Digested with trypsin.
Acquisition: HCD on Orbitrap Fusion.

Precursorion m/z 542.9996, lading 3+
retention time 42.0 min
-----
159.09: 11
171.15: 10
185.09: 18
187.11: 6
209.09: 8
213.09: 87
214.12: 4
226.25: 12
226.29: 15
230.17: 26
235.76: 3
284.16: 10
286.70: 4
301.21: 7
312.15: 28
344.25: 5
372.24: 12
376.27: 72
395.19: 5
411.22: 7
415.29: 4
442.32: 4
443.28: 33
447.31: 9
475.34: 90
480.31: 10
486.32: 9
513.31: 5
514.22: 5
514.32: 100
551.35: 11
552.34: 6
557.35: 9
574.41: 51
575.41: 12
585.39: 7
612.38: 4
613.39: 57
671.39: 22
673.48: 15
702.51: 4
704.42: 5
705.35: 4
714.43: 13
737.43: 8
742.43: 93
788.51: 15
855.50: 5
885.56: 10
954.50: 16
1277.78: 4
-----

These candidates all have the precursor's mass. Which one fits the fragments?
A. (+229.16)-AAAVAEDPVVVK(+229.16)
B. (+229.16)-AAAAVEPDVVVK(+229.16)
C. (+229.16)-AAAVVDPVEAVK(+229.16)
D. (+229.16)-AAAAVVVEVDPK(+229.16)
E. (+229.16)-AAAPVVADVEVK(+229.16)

Best fit: B
The number of matched b and y ions is 11 for A, 13 for B, 5 for C, 7 for D and 5 for E.

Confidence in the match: 0.99
Annotation: internal-PD-CO 185.09; internal-PD 213.09; tag ion 230.17; b1 301.21; internal-PDV 312.15; a2 344.25; b2 372.24; y1 376.27; internal-PDVV 411.22; a3 415.29; b3 443.28; y2 475.34; a4 486.32; b4 514.32; y3 574.41; a5 585.39; b5 613.39; y4 673.48; a6 714.43; b6 742.43; y5 788.51; y6 885.56; b8 954.50